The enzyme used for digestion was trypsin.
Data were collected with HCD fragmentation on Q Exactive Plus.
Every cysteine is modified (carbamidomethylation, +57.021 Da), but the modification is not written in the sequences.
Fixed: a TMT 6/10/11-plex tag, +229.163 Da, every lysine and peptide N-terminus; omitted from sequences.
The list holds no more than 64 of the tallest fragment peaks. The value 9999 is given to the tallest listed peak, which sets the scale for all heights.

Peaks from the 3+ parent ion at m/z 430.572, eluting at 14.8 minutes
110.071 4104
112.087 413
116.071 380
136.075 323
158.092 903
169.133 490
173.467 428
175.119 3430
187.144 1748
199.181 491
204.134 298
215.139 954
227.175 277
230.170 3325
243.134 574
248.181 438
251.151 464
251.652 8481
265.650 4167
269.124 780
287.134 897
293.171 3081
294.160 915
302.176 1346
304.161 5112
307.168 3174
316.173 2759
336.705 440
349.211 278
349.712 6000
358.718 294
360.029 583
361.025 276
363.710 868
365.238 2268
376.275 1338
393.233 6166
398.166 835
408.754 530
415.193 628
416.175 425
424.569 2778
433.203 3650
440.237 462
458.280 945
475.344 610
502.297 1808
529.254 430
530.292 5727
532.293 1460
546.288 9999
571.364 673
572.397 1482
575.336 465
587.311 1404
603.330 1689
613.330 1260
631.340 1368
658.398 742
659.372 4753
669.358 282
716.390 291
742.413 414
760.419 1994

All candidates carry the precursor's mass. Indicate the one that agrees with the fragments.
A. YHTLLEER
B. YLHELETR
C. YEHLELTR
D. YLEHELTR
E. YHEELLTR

Candidate A. Totals of matched b and y ions: 11 for A, 2 for B, 2 for C, 2 for D and 5 for E.

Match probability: 99%
Peak labels:
immonium H: 110.071
immonium R-NH3: 112.087
immonium Y: 136.075
y1-NH3: 158.092
y1: 175.119
internal TL-CO: 187.144
internal LL-CO: 199.181
internal TL: 215.139
internal LL: 227.175
whole tag: 230.170
internal LE: 243.134
b2++: 265.650
y2-NH3: 287.134
y2: 304.161
b3-H2O++: 307.168
b3++: 316.173
b4-H2O++: 363.710
a1: 365.238
b1: 393.233
y3-H2O: 415.193
y3-NH3: 416.175
precursor-H2O+++: 424.569
y3: 433.203
y7-H2O++: 440.237
a2: 502.297
b2: 530.292
y4: 546.288
b3-H2O: 613.330
b3: 631.340
y5: 659.372
y6-H2O: 742.413
y6: 760.419